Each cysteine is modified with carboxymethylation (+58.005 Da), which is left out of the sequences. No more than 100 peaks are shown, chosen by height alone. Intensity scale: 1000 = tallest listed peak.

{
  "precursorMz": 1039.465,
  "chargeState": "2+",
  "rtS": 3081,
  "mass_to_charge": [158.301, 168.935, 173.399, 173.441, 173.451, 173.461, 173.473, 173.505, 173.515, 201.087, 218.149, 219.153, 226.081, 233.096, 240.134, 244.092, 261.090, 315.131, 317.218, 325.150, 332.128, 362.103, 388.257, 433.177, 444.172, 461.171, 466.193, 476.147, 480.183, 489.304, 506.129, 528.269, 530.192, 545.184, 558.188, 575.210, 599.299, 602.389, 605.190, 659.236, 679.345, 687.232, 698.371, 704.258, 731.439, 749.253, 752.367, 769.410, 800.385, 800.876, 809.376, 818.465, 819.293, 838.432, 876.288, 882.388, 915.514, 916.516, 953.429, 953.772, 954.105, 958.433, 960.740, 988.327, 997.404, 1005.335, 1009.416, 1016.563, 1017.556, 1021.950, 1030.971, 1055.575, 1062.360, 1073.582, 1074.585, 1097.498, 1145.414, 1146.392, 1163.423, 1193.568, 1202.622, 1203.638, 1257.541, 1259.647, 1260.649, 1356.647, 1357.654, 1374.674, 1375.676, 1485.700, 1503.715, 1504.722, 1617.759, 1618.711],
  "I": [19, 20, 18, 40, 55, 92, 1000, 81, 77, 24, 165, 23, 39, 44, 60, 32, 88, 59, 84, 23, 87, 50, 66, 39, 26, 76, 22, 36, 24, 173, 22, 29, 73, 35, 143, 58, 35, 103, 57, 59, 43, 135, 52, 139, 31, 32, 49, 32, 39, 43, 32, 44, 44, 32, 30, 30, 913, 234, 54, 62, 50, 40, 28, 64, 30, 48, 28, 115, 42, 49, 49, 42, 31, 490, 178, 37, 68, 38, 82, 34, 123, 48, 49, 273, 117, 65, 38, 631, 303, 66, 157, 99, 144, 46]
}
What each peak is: y2 +AK (218.149), y3 +V (317.218), y4 +A (388.257), y5 +T (489.304), y6 +I (602.389), y7 +E (731.439), y8 +S (818.465), y9 +P (915.514), y10 +T (1016.563), y11 +G (1073.582), y12 +E (1202.622), y13 +G (1259.647), y14 +N[Deamidated] (1374.674), y15 +E (1503.715), y15²⁺ (752.367), y16 +N (1617.759), y16²⁺ (809.376), b2 +VC (261.090), b3 +A (332.128), b4 +E (461.171), b5 +N (575.210), b6 +E (704.258), b7 +N[Deamidated] (819.293), b8 +G (876.288), b9 +E (1005.335), b10 +G (1062.360), b11 +T (1163.423), y11-H2O (1055.575), y14-H2O (1356.647), y15-H2O (1485.700), y16-H2O²⁺ (800.385), y16-NH3²⁺ (800.876), b5-NH3 (558.188), b6-NH3 (687.232), b9-NH3 (988.327), b11-H2O (1145.414), b11-NH3 (1146.392), a2 (233.096), a4 (433.177), precursor-NH3²⁺ (1030.971), internal AE (201.087), internal EN-H2O (226.081), internal EN (244.092), internal AEN (315.131), internal CAE (362.103), internal AENE (444.172), internal CAEN (476.147), internal PSEIT (528.269), y2 isotope (219.153), y9 isotope (916.516), y11 isotope (1074.585), y13 isotope (1260.649), y14-H2O isotope (1357.654), y14 isotope (1375.676), y15 isotope (1504.722)
Best hit: VCAENEN[Deamidated]GEGTPSEITAVAK [secure]
Share of listed intensity explained: 71%
Bonds covered: 17 of 19
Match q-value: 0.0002
Neutral mass: 2076.915 Da

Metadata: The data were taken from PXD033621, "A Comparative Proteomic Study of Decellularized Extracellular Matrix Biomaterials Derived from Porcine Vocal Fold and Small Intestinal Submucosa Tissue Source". Organism of origin: Sus scrofa. Recorded for this sample: material: vocal fold; treatment: native (not decellularized). Digest: trypsin. The instrument used was Orbitrap Fusion.